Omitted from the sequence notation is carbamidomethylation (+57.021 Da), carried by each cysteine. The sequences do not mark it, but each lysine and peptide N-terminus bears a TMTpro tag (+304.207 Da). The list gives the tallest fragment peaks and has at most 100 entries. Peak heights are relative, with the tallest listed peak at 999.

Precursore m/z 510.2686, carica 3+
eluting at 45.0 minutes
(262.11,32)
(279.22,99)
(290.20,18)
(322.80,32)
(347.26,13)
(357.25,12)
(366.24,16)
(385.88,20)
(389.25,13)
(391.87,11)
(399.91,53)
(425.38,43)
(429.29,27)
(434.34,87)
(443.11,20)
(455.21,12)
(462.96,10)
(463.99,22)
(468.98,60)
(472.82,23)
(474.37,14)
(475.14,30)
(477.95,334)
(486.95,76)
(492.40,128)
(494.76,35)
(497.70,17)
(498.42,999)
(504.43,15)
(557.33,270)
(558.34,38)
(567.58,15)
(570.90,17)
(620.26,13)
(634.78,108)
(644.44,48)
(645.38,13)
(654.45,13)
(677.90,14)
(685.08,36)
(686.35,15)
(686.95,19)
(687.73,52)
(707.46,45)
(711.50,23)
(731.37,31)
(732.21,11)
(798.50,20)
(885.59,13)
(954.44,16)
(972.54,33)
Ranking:
  VYSGSSSPAVDR (99%)
Formula: C59[13C]7H106N16[15N]2O23; Calculated monoisotopic mass: 1527.7854 Da; Matched intensity: 37%; Bonds covered: 4 of 11; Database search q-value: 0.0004; From protein: Retinal-specific phospholipid-transporting ATPase ABCA4 (Abca4, O35600); Location: 1945-1956; Precursor neutral mass: 1527.784 Da; Stretches of unproven order: V1-G4, P8-R12
Peak identities:
477.95  b7-H2O 2+
557.33  y5
279.22  y5 2+
434.34  b6-H2O 2+
486.95  b7 2+
644.44  y6
558.34  y5 isotope
972.54  b7
322.80  y6 2+
731.37  y7
429.29  y9-H2O 2+
472.82  y10-H2O 2+
711.50  b4
645.38  y6 isotope
732.21  y7 isotope

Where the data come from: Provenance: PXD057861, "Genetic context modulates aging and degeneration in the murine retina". The biological source of the sample is Mus musculus. Conditions of this sample: material: retina; mixed conditions: nine mouse strains at 4, 12 and 18 months, both sexes, plus pooled carrier channel. Digestion protease: trypsin. How were the spectra acquired? On Orbitrap Eclipse, using CID. Fragment masses are of low resolution, good to about 0.5 m/z.